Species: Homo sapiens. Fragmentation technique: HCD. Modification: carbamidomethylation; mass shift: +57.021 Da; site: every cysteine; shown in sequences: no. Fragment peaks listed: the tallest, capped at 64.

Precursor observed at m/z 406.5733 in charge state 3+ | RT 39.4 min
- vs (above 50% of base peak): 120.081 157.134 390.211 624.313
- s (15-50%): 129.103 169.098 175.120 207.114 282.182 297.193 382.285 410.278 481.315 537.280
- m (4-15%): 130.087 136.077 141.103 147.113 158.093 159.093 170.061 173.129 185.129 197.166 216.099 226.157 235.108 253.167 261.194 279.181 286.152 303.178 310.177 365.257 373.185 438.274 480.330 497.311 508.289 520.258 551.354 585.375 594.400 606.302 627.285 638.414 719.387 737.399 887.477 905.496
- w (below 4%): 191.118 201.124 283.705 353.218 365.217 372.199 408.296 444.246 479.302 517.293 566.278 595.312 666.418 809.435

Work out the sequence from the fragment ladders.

From precursor m/z 406.5733 and charge 3+, the neutral mass comes to 1216.698 Da.

y series (read from the C-terminus; start 19.018, water plus a proton):
y1 175.120: +156.102 = R
y2 303.178: +128.058 = Q
y3 390.211: +87.033 = S
y4 537.280: +147.069 = F
y5 624.313: +87.033 = S
y6 737.399: +113.086 = L/I
y8 905.496: +168.097 = a gap (could be A + P, in either order)
Subtracting the last y ion from MH+: 312.21 = maybe R + R

Start at 1.007 (a proton) and follow the b series from the N-terminus:
b2 185.129: +184.122 = a gap (could be A + L/I, in either order)
b4 410.278: +225.149 = a gap (could be K + P, in either order)
b5 481.315: +71.037 = A
b6 594.400: +113.085 = L/I

Given the precursor mass, the b ion at 185.129 and the y ion at 905.496 break bonds that are 128.09 apart: K
Given the precursor mass, the b ion at 410.278 and the y ion at 905.496 break bonds that are 97.06 apart: P

That gives [gap 184.122]KPALSFSQR; these steps do not settle the rest. L = Leu or Ile.

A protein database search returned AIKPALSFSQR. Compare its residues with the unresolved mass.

AI accounts for the 184.122 gap (calc. 184.121).
The peptide's calculated mass is 1216.693 Da.

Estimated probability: 0.99
Fragment annotation: Imm-F at 120.081, int. PA-CO at 141.103, a2 at 157.134, y1-NH3 at 158.093, int. PA at 169.098, int. LS-CO at 173.129, y1 at 175.120, b2 at 185.129, int. LS at 201.124, int. SF-CO at 207.114, int. SQ at 216.099, int. KP at 226.157, int. SF at 235.108, int. PAL at 282.182, y2-NH3 at 286.152, int. KPA at 297.193, y2 at 303.178, y3-H2O at 372.199, y3-NH3 at 373.185, a4 at 382.285, y3 at 390.211, b4 at 410.278, y8-H2O++ at 444.246, b5 at 481.315, y9-H2O++ at 508.289, y9++ at 517.293, y4-NH3 at 520.258, y4 at 537.280, b6 at 594.400, y5-H2O at 606.302, y5 at 624.313, y6-H2O at 719.387, y6 at 737.399, y8-H2O at 887.477, y8 at 905.496